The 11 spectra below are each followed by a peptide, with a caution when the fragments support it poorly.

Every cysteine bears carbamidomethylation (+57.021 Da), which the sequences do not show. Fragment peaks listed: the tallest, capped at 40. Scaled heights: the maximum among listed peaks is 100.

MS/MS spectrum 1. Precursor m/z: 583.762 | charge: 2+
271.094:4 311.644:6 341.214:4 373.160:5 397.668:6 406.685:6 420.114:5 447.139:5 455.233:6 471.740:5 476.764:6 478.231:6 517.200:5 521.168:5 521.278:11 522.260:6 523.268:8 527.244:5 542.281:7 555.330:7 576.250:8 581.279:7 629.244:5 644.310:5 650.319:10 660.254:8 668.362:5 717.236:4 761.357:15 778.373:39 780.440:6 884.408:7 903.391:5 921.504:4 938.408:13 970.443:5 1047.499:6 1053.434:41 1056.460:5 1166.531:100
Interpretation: not identified
Precursor neutral mass: 1165.509 Da

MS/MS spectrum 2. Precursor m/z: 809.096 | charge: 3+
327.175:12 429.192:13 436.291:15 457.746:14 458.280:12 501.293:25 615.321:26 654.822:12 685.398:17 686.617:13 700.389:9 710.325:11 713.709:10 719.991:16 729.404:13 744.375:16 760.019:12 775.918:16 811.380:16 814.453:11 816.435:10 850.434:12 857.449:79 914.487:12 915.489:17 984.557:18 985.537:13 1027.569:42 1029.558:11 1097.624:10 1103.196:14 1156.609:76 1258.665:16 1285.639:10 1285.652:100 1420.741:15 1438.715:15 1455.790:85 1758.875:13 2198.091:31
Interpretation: no peptide assigned
Precursor neutral mass: 2424.266 Da

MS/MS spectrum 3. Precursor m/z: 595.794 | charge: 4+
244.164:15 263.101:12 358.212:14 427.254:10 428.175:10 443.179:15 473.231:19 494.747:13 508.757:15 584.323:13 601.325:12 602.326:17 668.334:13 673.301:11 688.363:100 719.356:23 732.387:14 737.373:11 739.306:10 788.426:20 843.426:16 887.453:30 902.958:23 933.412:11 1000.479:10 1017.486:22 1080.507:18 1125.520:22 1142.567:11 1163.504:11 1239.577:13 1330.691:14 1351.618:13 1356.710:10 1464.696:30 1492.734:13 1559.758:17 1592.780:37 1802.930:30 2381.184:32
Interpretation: unknown
Precursor neutral mass: 2379.147 Da

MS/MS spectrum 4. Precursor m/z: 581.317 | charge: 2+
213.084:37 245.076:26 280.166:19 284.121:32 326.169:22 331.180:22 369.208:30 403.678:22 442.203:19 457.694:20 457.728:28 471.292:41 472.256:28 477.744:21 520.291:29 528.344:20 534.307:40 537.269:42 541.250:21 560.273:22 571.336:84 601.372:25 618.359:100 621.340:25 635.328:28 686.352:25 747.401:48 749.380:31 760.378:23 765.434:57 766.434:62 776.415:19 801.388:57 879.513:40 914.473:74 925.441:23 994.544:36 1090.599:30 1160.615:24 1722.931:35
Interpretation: APDIFMGVLAK
Confidence in the match: 75%
Alternative assignments: nothing close
Precursor neutral mass: 1160.619 Da
Assigned peaks: b3+ at 284.121 | y6+ at 618.359 | y7+ at 765.434 | y10+ at 1090.599

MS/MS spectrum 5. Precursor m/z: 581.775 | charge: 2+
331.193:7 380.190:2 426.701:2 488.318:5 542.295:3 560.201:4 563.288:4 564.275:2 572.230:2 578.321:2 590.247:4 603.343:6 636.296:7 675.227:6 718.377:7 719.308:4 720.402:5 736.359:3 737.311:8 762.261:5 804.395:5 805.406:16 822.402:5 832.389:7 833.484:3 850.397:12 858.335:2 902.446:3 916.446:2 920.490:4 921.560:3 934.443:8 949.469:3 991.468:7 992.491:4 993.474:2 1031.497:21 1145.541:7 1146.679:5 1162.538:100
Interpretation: MEPDSVIEDK
Confidence in the match: 40%
Alternative assignments: nothing close
Precursor neutral mass: 1161.535 Da
Assigned peaks: b5+ at 560.201 | y5+ at 603.343 | y7+ at 805.406 | y8+ at 902.446 | y9+ at 1031.497 | parent+ at 1162.538

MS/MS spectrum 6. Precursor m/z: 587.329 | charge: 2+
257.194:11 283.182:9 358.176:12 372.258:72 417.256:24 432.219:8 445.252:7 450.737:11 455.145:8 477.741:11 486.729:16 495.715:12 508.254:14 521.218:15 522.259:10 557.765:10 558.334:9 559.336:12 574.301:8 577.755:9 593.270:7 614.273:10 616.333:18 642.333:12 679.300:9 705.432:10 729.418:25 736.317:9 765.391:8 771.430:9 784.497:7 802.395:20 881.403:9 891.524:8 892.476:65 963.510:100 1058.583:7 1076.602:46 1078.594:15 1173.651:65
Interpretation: not identified
Precursor neutral mass: 1172.643 Da

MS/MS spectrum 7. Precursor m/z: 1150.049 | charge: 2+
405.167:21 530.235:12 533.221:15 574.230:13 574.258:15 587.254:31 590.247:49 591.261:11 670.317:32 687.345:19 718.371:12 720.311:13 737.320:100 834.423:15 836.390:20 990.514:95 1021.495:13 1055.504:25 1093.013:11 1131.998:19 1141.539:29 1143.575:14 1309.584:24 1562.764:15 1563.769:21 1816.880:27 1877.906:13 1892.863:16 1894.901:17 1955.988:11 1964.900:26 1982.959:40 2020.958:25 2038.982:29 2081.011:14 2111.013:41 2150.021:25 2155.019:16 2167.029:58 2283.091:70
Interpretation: no confident match
Precursor neutral mass: 2298.083 Da

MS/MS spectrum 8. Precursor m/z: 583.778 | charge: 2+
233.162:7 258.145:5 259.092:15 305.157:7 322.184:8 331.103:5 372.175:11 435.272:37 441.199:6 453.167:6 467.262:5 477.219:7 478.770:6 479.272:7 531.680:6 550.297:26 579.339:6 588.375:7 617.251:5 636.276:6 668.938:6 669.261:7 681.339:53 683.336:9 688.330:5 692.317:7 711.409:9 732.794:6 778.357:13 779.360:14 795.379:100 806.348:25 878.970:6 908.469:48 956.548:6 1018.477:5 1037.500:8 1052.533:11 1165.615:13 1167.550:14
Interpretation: not identified
Precursor neutral mass: 1165.541 Da

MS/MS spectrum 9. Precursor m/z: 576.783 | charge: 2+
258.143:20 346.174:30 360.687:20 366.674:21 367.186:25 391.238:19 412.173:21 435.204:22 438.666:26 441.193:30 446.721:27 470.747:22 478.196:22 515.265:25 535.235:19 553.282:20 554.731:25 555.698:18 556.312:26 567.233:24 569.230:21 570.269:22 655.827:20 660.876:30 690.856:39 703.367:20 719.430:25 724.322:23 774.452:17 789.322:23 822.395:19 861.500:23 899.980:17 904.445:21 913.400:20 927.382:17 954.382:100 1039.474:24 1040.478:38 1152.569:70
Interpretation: no reliable match
Precursor neutral mass: 1151.551 Da

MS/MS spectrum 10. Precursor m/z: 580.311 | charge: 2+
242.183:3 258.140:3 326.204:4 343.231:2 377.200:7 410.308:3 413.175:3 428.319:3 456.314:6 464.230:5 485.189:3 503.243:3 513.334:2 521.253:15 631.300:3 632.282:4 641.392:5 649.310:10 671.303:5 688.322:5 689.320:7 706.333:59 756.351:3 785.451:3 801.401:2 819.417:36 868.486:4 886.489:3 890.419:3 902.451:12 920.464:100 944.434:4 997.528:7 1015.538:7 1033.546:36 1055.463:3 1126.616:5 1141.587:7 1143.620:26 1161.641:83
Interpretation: no peptide assigned
Precursor neutral mass: 1158.607 Da

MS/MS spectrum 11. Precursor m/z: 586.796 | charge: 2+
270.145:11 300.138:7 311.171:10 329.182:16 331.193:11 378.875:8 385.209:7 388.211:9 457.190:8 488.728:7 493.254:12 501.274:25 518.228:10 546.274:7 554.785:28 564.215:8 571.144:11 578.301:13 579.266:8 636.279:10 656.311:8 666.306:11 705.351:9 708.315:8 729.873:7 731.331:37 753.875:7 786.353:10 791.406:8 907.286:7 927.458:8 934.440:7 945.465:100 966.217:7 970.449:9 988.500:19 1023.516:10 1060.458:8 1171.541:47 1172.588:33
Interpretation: NITLDDASAPR
Confidence in the match: 80%
Alternative assignments: nothing close
Precursor neutral mass: 1171.577 Da
Assigned peaks: y6-NH3++ at 300.138 | b3-H2O+ at 311.171 | b3+ at 329.182 | y5+ at 501.274 | y7+ at 731.331 | y9-H2O+ at 927.458 | y9+ at 945.465 | parent+ at 1172.588

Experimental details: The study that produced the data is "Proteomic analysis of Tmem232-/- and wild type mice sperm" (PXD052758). Sample organism: Mus musculus. The enzyme used for digestion was trypsin. Spectra from timsTOF Pro. Peaks come from MaxQuant's processed lists, in which most multiply charged fragments are given as 1+.